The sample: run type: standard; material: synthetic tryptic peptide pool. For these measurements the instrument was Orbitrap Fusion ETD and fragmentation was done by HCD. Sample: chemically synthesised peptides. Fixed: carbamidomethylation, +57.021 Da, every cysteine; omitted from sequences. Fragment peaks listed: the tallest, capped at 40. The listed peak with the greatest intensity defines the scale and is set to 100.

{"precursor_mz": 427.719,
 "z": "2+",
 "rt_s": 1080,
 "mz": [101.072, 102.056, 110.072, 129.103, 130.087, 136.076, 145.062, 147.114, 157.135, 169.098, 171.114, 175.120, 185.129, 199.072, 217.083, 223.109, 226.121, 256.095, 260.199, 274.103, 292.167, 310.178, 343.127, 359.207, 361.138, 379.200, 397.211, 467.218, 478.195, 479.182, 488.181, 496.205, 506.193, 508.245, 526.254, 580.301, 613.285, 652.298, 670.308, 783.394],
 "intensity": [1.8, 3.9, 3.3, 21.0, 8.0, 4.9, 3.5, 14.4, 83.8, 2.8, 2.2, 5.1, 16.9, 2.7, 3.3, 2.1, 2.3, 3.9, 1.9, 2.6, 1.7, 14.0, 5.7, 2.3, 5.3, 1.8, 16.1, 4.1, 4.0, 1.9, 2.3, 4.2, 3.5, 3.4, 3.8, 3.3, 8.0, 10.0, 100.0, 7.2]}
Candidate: ALGSESYK, 0.99
PTMs: none
Molecular formula: C37H59N9O14
Neutral mass: 853.423 Da
Specificity: one end was not made by the enzyme
Matched peaks:
| m/z | ion |
|---|---|
| 147.114 | y1 |
| 310.178 | y2 |
| 397.211 | y3 |
| 526.254 | y4 |
| 613.285 | y5 |
| 670.308 | y6 |
| 783.394 | y7 |
| 185.129 | b2 |
| 129.103 | y1-H2O |
| 130.087 | y1-NH3 |
| 292.167 | y2-H2O |
| 379.200 | y3-H2O |
| 508.245 | y4-H2O |
| 652.298 | y6-H2O |
| 157.135 | a2 |
| 145.062 | GS internal |
| 171.114 | LG internal |
| 199.072 | SE-H2O internal |
| 217.083 | SE internal |
| 256.095 | GSE-H2O internal |
| 274.103 | GSE internal |
| 361.138 | GSES internal |
| 102.056 | imm(E) |
| 136.076 | imm(Y) |